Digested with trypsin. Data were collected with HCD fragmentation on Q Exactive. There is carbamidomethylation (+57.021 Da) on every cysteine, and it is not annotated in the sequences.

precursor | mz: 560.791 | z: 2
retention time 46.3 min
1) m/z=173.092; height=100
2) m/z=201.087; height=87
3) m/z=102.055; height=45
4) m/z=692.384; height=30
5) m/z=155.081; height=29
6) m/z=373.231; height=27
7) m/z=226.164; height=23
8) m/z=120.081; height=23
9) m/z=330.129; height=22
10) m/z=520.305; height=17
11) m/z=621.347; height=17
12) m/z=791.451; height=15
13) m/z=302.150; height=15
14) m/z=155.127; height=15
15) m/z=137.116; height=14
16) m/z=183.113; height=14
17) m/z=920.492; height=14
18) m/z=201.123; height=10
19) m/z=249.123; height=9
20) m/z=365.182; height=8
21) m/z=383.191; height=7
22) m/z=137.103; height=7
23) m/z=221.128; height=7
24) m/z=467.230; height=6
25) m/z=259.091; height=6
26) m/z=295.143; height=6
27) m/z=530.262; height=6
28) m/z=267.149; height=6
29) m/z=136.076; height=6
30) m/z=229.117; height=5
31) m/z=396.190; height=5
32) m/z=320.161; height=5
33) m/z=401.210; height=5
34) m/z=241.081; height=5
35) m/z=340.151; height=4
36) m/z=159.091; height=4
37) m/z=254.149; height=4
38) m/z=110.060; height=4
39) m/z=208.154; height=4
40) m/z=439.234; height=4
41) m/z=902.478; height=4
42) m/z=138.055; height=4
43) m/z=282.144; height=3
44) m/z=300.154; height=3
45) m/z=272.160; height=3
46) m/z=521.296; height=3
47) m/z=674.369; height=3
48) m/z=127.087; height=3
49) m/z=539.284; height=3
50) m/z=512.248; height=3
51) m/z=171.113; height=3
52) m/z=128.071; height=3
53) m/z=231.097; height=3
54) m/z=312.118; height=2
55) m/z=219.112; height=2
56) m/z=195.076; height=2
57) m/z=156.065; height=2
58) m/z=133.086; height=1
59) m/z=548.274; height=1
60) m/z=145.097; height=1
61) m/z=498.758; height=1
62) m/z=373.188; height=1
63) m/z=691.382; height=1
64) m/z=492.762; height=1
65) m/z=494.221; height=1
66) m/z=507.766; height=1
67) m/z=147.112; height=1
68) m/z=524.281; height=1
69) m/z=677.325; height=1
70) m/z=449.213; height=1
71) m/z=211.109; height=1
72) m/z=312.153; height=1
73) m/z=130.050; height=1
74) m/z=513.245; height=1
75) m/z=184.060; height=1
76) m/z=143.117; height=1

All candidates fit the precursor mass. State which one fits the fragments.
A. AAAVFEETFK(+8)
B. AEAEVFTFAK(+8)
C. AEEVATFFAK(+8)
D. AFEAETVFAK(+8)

C, namely AEEVATFFAK(+8).

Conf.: near certain
Annotation:
y(1)	155.127
y(2)	226.164
y(3)	373.231
y(4)	520.305
y(5)	621.347
y(6)	692.384
y(7)	791.451
y(8)	920.492
b(2)	201.087
b(3)	330.129
y(1)-H2O	137.116
y(2)-H2O	208.154
y(6)-H2O	674.369
y(8)-H2O	902.478
b(3)-H2O	312.118
a(2)	173.092
internal VA-CO	143.117
internal VA	171.113
internal EV-CO	201.123
internal EV-H2O	211.109
internal FA	219.112
internal TF-CO	221.128
internal EV	229.117
internal EE-CO	231.097
internal EE-H2O	241.081
internal TF	249.123
internal VAT-H2O	254.149
internal EE	259.091
internal FF-CO	267.149
internal VAT	272.160
internal EVA-H2O	282.144
internal FF	295.143
internal EVA	300.154
internal ATF-H2O	302.150
internal ATF	320.161
internal TFF	396.190
internal ATFF	467.230
imm E	102.055
imm F	120.081